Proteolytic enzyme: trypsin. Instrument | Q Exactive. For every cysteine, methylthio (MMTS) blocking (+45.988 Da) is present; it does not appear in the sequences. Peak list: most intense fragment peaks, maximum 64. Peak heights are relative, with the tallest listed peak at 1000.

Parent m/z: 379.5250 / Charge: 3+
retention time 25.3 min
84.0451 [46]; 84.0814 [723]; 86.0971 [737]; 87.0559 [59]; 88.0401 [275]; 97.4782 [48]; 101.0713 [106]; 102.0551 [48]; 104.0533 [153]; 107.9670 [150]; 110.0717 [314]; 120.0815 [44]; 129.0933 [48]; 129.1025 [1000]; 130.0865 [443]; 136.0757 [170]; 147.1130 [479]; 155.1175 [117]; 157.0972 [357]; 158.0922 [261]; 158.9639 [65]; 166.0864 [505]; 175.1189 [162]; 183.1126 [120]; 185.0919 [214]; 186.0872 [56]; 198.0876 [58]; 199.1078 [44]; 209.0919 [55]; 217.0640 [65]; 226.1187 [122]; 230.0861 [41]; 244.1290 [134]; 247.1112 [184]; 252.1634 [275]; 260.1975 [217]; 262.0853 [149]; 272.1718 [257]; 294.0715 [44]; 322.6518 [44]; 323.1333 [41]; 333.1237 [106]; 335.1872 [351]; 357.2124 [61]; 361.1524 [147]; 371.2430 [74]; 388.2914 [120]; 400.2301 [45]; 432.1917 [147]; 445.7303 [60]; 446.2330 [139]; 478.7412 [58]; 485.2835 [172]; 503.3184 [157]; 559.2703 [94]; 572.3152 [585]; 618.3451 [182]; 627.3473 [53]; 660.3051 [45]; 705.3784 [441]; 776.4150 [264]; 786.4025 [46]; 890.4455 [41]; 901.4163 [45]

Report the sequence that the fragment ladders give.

For precursor m/z 379.5250 and charge 3+: neutral mass 1135.553 Da.

From the C-terminus, the y series, with water plus one proton (19.018) as its origin:
y1 147.1130: +128.0952 = K
y2 260.1975: +113.0845 = L/I
y3 388.2914: +128.0939 = K
y4 503.3184: +115.0270 = D
y5 618.3451: +115.0267 = D
y6 705.3784: +87.0333 = S
y7 776.4150: +71.0366 = A
Step from the last y ion to MH+: 360.15 = an unread stretch

b series, read from the N-terminus, starting from a proton (1.007):
b2 247.1112: +246.1039 = perhaps M(+15.99) + V (order unknown)
b3 361.1524: +114.0412 = N
b4 432.1917: +71.0393 = A

The steps fix [gap 246.1039]NASDDKLK, where a mass stands for residues that they leave open. Mass does not tell L from I, so L stands for either.

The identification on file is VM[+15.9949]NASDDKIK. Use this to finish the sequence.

The gap of 246.1039 is VM[+15.9949], calculated 246.104.
Whole peptide: calculated 1135.554 Da, measured 1135.553.

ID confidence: 99%
Identified fragments: 129.1025 = y1-H2O, 86.0971 = Imm-L/I, 84.0814 = Imm-K-NH3, 147.1130 = y1, 130.0865 = y1-NH3, 705.3784 = y6, 252.1634 = y4^2, 88.0401 = Imm-D, 776.4150 = y7, 260.1975 = y2, 247.1112 = b2, 618.3451 = y5, 503.3184 = y4, 104.0533 = Imm-M, 432.1917 = b4, 361.1524 = b3, 388.2914 = y3, 183.1126 = b2-CH4SO, 333.1237 = int M[+15.9949]NA, 357.2124 = int DKI, 445.7303 = y8^2, 87.0559 = Imm-N